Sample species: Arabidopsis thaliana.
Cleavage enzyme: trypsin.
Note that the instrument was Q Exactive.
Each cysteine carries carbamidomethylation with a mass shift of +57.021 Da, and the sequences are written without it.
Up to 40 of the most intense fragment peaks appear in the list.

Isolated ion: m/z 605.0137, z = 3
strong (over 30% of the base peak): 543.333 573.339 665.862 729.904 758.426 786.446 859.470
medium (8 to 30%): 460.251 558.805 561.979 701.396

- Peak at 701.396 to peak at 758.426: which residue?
  Difference 57.030, in line with glycine (G) (residue mass 57.021).

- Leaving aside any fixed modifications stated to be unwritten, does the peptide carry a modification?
  None to report.

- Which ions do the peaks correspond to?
  460.251 y4+ | 573.339 y5+ +I | 701.396 y6+ +Q | 758.426 y7+ +G | 859.470 y8+ +T | 558.805 y10++ +EK | 665.862 y12++ +VD | 729.904 y13++ +K | 786.446 y14++ +I

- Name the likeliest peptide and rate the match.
  LQIKVDEKTGQIVDAR
ID confidence: 0.99
Lower-ranked matches: none

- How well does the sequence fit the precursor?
  Since the calculated m/z is 605.0108, the error works out to +4.8 ppm.